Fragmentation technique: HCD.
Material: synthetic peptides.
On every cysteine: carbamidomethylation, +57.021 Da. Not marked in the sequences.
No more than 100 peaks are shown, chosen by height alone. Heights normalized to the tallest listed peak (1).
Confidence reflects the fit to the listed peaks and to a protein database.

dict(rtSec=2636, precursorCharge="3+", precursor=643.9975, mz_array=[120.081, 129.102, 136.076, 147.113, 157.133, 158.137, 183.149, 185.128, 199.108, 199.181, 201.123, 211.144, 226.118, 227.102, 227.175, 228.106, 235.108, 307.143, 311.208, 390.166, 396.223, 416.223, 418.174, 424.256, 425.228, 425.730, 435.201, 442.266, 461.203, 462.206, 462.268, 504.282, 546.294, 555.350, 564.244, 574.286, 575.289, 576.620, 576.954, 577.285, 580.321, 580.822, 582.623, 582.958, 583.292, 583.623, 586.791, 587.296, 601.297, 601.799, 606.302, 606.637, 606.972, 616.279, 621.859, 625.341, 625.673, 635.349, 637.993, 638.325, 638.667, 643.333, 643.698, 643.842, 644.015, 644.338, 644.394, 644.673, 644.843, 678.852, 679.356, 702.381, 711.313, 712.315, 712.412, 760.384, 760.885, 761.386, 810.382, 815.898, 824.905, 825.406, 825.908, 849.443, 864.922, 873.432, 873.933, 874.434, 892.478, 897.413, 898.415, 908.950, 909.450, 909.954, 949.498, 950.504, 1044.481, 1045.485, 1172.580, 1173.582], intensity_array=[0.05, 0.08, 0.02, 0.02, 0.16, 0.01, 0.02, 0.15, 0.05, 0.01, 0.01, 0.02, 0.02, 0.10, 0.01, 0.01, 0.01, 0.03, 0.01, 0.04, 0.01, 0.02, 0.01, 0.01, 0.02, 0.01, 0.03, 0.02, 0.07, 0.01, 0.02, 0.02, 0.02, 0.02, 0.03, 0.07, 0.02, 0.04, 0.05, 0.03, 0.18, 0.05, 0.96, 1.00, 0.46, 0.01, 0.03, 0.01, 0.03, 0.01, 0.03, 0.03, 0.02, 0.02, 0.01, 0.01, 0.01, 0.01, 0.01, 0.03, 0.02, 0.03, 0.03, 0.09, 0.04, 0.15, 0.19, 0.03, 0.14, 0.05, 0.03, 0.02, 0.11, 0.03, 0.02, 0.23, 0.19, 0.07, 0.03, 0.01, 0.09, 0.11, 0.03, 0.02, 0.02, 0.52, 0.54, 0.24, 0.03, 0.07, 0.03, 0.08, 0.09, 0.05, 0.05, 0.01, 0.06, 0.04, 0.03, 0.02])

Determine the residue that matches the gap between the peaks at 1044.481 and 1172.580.
The gap is 128.099, which matches lysine (K), residue mass 128.095.

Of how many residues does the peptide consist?
Its length is 16 residues.

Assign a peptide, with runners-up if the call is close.
IAPEYAIKFSVFEQCK, high

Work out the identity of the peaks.
y14+++ isotope (582.958); y14+++ (582.623); y14++ isotope (873.933); y14++ (873.432); y14+++ 2nd isotope (583.292); y14++ 2nd isotope (874.434); y12++ (760.384); y12++ isotope (760.885); a2 (157.133); b2 (185.128); y5 (711.313); y13++ isotope (825.406); internal PE (227.102); y15++ isotope (909.450); y13++ (824.905); y1-H2O (129.102); y15++ (908.950); y12++ 2nd isotope (761.386); b5 (574.286); y7 (897.413); internal APEY (461.203); y8 (1044.481); internal PE-CO (199.108); y11++ (678.852); immonium F (120.081); y15++ 2nd isotope (909.954); internal PEY (390.166); y8 isotope (1045.485); y15+++ (606.302); y4 (564.244); y9 (1172.580); y6 (810.382); y2 (307.143); y11++ isotope (679.356); y7 isotope (898.415); y5 isotope (712.315); y9++ (586.791); y13++ 2nd isotope (825.908); y3 (435.201); y15+++ isotope (606.637); precursor-NH3+++ (638.325); immonium Y (136.076); y1 (147.113); y14-NH3++ (864.922); y9 isotope (1173.582); internal PEYAIK (702.381); a5 (546.294); internal KFSV (462.268); y15+++ 2nd isotope (606.972); b5 isotope (575.289); y9++ isotope (587.296); internal PE isotope (228.106); internal APEY isotope (462.206); y13-H2O++ (815.898); a2 isotope (158.137); internal YA (235.108); y14+++ 3rd isotope (583.623); precursor-H2O+++ (637.993); y3-NH3 (418.174)